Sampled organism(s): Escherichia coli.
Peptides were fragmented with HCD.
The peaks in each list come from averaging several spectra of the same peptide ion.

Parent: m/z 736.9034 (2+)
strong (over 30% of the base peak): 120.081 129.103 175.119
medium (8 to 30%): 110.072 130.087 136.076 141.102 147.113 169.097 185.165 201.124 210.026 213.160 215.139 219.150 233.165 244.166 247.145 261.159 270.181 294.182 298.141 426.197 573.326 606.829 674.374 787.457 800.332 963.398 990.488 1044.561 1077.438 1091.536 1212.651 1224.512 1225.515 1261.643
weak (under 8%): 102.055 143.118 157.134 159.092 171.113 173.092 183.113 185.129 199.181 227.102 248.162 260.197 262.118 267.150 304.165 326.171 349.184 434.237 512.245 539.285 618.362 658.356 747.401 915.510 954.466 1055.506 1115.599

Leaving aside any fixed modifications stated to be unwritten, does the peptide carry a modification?
None to report.

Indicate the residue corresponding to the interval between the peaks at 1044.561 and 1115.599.
The gap equals 71.038 and corresponds to alanine (A), which has a residue mass of 71.037.

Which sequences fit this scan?
LFPAEQITPEVTK - near certain

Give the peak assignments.
120.081 [imm. F]; 129.103 [y1-H2O]; 606.829 [y11++]; 573.326 [y5]; 147.113 [y1]; 233.165 [a2]; 674.374 [y6]; 298.141 [int(PAE)]; 130.087 [y1-NH3]; 426.197 [int(PAEQ)]; 787.457 [y7]; 1044.561 [y9]; 1212.651 [y11]; 261.159 [b2]; 248.162 [y2]; 915.510 [y8]; 102.055 [imm. E]; 539.285 [int(PAEQI)]; 1115.599 [y10]; 326.171 [int(PEV)]

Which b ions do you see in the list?
b2.

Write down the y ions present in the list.
y1, y2, y5, y6, y7, y8, y9, y10 and y11.